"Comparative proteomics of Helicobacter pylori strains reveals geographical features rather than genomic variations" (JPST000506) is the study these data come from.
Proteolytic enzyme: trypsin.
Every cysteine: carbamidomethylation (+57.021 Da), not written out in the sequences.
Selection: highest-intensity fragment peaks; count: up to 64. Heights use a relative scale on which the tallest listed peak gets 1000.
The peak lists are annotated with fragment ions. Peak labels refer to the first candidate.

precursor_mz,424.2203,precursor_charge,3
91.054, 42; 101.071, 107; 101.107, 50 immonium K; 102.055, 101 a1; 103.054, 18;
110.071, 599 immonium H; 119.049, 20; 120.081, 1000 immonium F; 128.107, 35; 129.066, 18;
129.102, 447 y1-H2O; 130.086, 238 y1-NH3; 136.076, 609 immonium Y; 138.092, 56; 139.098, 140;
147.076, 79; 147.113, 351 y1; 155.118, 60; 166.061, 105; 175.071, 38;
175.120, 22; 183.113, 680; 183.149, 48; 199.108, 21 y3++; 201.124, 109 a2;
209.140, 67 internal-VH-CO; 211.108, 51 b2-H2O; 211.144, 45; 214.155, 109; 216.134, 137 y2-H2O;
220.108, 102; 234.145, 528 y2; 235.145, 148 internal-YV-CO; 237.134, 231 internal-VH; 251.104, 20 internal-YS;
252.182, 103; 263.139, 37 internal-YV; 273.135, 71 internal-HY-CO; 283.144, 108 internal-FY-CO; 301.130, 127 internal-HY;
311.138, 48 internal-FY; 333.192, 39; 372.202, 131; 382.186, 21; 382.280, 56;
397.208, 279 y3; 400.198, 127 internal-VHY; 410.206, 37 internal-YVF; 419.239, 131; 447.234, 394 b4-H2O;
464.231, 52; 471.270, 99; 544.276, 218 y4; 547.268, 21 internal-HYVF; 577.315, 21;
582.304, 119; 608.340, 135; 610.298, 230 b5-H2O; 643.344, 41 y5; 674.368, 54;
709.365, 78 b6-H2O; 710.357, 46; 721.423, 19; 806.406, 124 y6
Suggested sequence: EVVHYVFYSK, probability 99%
Bonds covered: 6 of 9
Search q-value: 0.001
Protein's organism: Helicobacter pylori